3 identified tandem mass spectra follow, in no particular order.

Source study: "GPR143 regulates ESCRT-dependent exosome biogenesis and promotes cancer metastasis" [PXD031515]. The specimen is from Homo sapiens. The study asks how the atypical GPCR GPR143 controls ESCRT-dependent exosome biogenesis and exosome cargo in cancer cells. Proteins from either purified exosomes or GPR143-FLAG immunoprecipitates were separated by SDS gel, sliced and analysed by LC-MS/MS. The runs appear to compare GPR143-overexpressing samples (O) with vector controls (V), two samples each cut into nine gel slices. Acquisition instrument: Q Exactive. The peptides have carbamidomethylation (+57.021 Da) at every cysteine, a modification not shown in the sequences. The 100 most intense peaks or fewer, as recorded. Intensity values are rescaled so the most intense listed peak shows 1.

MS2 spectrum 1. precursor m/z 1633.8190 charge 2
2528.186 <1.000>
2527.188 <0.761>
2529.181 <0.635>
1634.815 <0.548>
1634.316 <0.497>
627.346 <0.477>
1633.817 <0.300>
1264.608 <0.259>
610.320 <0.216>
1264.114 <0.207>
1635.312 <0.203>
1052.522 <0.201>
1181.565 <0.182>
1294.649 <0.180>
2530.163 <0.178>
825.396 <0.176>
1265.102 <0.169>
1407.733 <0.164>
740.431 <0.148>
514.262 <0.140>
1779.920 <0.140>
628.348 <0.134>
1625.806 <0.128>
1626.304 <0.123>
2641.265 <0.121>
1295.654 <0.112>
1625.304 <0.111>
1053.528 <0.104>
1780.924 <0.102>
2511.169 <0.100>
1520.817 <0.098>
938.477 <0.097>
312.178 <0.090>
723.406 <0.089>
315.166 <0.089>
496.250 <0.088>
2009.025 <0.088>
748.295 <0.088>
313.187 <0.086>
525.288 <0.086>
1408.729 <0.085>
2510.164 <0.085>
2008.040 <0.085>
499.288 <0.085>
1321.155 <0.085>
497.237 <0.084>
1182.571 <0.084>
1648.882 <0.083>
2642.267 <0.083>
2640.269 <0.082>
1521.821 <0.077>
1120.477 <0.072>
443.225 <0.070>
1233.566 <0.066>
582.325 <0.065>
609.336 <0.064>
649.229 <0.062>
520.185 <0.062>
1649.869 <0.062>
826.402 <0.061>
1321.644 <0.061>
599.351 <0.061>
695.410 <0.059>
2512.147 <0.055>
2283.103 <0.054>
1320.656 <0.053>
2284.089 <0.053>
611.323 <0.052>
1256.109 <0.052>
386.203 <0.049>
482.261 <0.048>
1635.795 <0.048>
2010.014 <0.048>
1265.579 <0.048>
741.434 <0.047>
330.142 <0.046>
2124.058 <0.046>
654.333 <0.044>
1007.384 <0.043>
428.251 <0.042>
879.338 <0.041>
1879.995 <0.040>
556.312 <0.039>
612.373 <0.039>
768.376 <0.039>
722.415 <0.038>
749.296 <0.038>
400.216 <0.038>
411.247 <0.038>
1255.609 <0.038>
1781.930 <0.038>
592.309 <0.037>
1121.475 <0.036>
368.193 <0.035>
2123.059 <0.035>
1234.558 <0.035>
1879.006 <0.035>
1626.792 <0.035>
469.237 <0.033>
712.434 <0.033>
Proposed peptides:
  ALQSNIIPFCDEVMQLLLENLGNENVHR (almost certain, 99%)
Formula: C141H228N40O45S2
Mass error: +0.3 ppm
Peak identities:
2528.186  y21 13C
2527.188  y21
2529.181  y21 13C2
1634.815  parent^2 13C2
1634.316  parent^2 13C
627.346  b6
1633.817  parent^2
1264.608  y21^2 13C
610.320  b6-NH3
1264.114  y21^2
1635.312  parent^2 13C3
1052.522  y9
1181.565  y10
1294.649  y11
2530.163  y21 13C3
825.396  y7
1265.102  y21^2 13C2
1407.733  y12
740.431  b7
514.262  b5
1779.920  y15
628.348  b6 13C
1625.806  parent-NH3^2 13C
1626.304  parent-NH3^2 13C2
2641.265  y22 13C
1295.654  y11 13C
1625.304  parent-NH3^2
1053.528  y9 13C
1780.924  y15 13C
2511.169  y21-NH3 13C
1520.817  y13
938.477  y8
312.178  y2
723.406  b7-NH3
315.166  int. SNI
496.250  b5-H2O
2009.025  y17 13C
748.295  int. PFCDEV
313.187  b3
525.288  y4
1408.729  y12 13C
2510.164  y21-NH3
2008.040  y17
1321.155  y22^2 13C
497.237  b5-NH3
1182.571  y10 13C
1648.882  y14
2642.267  y22 13C2
2640.269  y22
1521.821  y13 13C
443.225  int. LQSN
609.336  b6-H2O
649.229  int. PFCDE
520.185  int. PFCD
1649.869  y14 13C
826.402  y7 13C
1321.644  y22^2 13C2
599.351  a6
2512.147  y21-NH3 13C2
2283.103  y19
1320.656  y22^2
2284.089  y19 13C
611.323  b6-NH3 13C
1256.109  y21-NH3^2 13C
2010.014  y17 13C2
741.434  b7 13C
330.142  int. QSN
2124.058  y18 13C
654.333  y5
428.251  int. SNII
1879.995  y16 13C
768.376  y6
722.415  b7-H2O
749.296  int. PFCDEV 13C
400.216  b4
411.247  y3
1255.609  y21-NH3^2
1781.930  y15 13C2
2123.059  y18
1879.006  y16
1626.792  parent-NH3^2 13C3
712.434  a7

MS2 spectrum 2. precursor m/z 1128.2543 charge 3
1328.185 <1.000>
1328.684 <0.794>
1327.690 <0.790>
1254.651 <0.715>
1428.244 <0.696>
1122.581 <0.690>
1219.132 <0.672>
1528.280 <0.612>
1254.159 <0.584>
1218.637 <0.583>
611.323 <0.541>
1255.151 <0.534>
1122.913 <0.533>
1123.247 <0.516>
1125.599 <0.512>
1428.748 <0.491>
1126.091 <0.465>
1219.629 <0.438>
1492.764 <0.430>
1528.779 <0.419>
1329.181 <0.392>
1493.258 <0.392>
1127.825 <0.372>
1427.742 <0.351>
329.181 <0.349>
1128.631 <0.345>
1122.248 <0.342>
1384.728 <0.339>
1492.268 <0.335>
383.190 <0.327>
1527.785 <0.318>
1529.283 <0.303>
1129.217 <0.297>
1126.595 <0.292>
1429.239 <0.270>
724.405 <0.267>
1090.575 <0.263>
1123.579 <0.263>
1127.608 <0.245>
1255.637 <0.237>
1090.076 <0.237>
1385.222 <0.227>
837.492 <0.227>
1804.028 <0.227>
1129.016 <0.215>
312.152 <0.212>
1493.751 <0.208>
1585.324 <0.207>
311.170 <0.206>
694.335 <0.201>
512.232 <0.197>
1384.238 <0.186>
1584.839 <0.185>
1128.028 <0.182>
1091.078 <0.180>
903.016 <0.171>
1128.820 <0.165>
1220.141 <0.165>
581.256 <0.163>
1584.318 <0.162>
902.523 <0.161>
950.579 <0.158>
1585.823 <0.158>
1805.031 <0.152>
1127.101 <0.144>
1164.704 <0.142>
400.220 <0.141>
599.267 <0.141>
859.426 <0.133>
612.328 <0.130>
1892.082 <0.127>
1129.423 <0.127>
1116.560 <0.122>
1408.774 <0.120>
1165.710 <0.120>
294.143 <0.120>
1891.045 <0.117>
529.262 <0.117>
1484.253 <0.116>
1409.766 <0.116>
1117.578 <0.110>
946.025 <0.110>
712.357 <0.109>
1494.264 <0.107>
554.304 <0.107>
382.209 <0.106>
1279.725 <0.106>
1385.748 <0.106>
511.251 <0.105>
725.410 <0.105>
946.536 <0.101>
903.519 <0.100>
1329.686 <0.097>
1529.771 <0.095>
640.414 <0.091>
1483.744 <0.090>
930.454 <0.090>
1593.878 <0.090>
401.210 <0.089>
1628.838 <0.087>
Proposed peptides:
  QSLAESLFAWACQSPLGKEDTLLLIGHLER (almost certain, 99%)
Formula: C151H240N40O46S
Mass error: +0.6 ppm
Peak identities:
1328.185  y23^2 13C
1328.684  y23^2 13C2
1327.690  y23^2
1254.651  y22^2 13C
1428.244  y25^2 13C
1122.581  parent-H2O^3 13C
1219.132  y21^2 13C
1528.280  y27^2 13C
1254.159  y22^2
1218.637  y21^2
611.323  y5
1255.151  y22^2 13C2
1122.913  parent-H2O^3 13C2
1123.247  parent-H2O^3 13C3
1125.599  y20^2
1428.748  y25^2 13C2
1126.091  y20^2 13C
1219.629  y21^2 13C2
1492.764  y26^2 13C
1528.779  y27^2 13C2
1329.181  y23^2 13C3
1493.258  y26^2 13C2
1427.742  y25^2
329.181  b3
1122.248  parent-H2O^3
1384.728  y24^2 13C
1492.268  y26^2
383.190  b4-NH3
1527.785  y27^2
1529.283  y27^2 13C3
1126.595  y20^2 13C2
1429.239  y25^2 13C3
724.405  y6
1090.575  y19^2 13C
1255.637  y22^2 13C3
1090.076  y19^2
1385.222  y24^2 13C2
837.492  y7
1804.028  y16
312.152  b3-NH3
1493.751  y26^2 13C3
1585.324  y28^2 13C2
311.170  b3-H2O
512.232  b5-NH3
1384.238  y24^2
1584.839  y28^2 13C
1091.078  y19^2 13C2
903.016  y16^2 13C
1220.141  y21^2 13C3
1584.318  y28^2
902.523  y16^2
950.579  y8
1585.823  y28^2 13C3
1805.031  y16 13C
1127.101  y20^2 13C3
1164.704  y10
400.220  b4
599.267  b6-NH3
859.426  b8-NH3
612.328  y5 13C
1408.774  y12
1165.710  y10 13C
1891.045  y17
529.262  b5
1484.253  b27^2 13C
1409.766  y12 13C
946.025  y17^2
712.357  b7-NH3
554.304  y4
382.209  b4-H2O
1279.725  y11
511.251  b5-H2O
725.410  y6 13C
946.536  y17^2 13C
903.519  y16^2 13C2
1483.744  b27^2
930.454  b9-NH3
1593.878  y14

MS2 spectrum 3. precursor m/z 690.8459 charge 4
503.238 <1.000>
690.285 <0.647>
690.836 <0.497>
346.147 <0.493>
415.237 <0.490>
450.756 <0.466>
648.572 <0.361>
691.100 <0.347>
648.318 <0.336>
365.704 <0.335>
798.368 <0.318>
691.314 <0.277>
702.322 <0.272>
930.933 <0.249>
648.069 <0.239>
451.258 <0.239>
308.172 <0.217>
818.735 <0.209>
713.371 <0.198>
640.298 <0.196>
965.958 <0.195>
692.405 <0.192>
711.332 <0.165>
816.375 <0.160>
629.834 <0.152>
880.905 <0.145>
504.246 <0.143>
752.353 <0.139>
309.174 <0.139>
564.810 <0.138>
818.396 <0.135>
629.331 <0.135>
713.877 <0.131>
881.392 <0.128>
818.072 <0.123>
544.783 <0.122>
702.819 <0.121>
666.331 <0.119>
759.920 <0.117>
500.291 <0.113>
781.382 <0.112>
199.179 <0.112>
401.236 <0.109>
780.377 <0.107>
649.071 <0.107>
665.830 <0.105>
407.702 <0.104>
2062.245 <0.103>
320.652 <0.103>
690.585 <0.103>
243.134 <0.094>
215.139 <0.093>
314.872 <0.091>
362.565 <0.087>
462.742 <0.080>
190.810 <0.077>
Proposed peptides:
  VAHLTGIHAVEEVSLEEFSAHPCAR at M+1 (almost certain, 99%)
Formula: C120H187N35O38S
Peak identities:
503.238  y4
690.836  parent^4 13C
415.237  b8^2
450.756  b9^2
648.572  y23^4 13C2
648.318  y23^4 13C
798.368  y7
702.322  y12^2
648.069  y23^4
451.258  b9^2 13C
308.172  b3
818.735  y22^3 13C2
713.371  b14-H2O^2
640.298  y5
965.958  y17^2
711.332  y6
816.375  y14^2
629.834  b12^2 13C
880.905  y15^2
504.246  y4 13C
564.810  b11^2
818.396  y22^3 13C
629.331  b12^2
713.877  b14-H2O^2 13C
881.392  y15^2 13C
818.072  y22^3
702.819  y12^2 13C
500.291  b10^2
780.377  y21^3
665.830  y24^4
320.652  y5^2
690.585  parent^4
243.134  int. LE
215.139  int. LT